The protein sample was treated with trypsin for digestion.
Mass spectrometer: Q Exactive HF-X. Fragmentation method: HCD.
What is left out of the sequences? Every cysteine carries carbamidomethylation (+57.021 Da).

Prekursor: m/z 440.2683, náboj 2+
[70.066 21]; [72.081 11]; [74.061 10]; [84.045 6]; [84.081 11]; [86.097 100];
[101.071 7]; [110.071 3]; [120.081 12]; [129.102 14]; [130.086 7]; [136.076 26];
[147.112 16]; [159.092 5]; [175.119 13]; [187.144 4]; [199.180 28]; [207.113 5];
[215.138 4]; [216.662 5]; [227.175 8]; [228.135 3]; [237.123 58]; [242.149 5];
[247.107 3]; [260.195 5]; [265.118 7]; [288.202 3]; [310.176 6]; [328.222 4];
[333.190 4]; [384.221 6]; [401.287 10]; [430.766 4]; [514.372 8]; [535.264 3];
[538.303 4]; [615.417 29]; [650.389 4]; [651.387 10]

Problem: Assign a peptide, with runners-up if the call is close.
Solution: TYTLIIR (prob. 0.98)

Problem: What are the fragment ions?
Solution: [(74.06, "a1"), (86.10, "immonium L/I"), (136.08, "immonium Y"), (175.12, "y1"), (187.14, "int(TL-CO)"), (199.18, "int(LI-CO)"), (215.14, "int(TL)"), (227.18, "int(LI)"), (237.12, "a2"), (247.11, "b2-H2O"), (265.12, "b2"), (288.20, "y2"), (328.22, "int(TLI)"), (401.29, "y3"), (514.37, "y4"), (615.42, "y5")]

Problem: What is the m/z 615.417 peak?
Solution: m/z 615.417 is identified as y5, representing the last 5 residues (TLIIR), charge 1+.

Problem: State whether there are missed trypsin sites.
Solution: No.

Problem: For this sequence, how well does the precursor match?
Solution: The theoretical value, m/z 440.2686, yields a relative error of -0.6 ppm.

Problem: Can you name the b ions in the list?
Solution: b2.